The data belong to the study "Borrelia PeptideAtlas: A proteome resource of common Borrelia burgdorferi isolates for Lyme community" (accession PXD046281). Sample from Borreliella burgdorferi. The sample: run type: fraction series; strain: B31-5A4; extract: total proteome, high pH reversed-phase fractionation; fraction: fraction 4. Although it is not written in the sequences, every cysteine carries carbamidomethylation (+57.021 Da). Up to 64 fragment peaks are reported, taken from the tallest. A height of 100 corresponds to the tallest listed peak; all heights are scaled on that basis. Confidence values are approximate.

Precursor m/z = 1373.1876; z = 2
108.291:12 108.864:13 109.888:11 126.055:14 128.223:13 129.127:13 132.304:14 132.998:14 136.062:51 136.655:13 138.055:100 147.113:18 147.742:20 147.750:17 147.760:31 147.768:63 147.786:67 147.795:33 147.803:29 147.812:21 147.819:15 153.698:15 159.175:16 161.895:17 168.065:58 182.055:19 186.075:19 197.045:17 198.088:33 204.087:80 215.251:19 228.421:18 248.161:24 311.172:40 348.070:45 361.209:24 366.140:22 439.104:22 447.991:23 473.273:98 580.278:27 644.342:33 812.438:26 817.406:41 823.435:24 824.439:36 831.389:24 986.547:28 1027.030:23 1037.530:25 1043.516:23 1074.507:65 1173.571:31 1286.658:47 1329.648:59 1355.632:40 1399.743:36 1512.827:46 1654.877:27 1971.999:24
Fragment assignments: -
Peptide call: none found
Measured neutral mass: 2744.361 Da